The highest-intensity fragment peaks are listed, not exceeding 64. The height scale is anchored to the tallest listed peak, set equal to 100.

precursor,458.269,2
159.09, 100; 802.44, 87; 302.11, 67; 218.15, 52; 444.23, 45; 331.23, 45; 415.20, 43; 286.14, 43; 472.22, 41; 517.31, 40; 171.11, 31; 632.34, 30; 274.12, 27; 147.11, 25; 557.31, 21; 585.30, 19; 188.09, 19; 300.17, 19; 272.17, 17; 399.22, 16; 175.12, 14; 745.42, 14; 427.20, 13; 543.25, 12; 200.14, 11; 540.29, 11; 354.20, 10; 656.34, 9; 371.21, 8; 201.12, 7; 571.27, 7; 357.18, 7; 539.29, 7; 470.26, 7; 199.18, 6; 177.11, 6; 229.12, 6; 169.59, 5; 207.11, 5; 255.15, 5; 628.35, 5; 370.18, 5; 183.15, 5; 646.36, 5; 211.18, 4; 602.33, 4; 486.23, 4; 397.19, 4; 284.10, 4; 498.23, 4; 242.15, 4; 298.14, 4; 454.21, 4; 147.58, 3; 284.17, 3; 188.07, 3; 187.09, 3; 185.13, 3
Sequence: IGLDWLAK, 99%
PTMs: none
Intensity explained: 76%
Source protein: E1A-binding protein p400 (EP400, Q96L91)
Organism: Homo sapiens
Matched peaks: 159.09 (W immonium), 802.44 (y7), 302.11 (int(DW)), 218.15 (y2), 331.23 (y3), 415.20 (int(LDW)), 286.14 (int(GLD)), 472.22 (int(GLDW)), 517.31 (y4), 171.11 (b2), 632.34 (y5), 274.12 (int(DW-CO)), 147.11 (y1), 557.31 (a5), 585.30 (b5), 300.17 (int(WL)), 272.17 (int(WL-CO)), 399.22 (b4), 745.42 (y6), 200.14 (y2-H2O), 371.21 (int(WLA)), 201.12 (y2-NH3), 229.12 (int(LD)), 486.23 (int(DWLA)), 185.13 (int(LA))

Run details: The sample was obtained from Homo sapiens. Sample conditions: material: cells; extract: streptavidin pull-down of biotinylated proteins. Enzyme: trypsin. For these measurements the instrument was Q Exactive HF. Processing: isotope clusters collapsed and converted to charge 1; other peaks left as measured.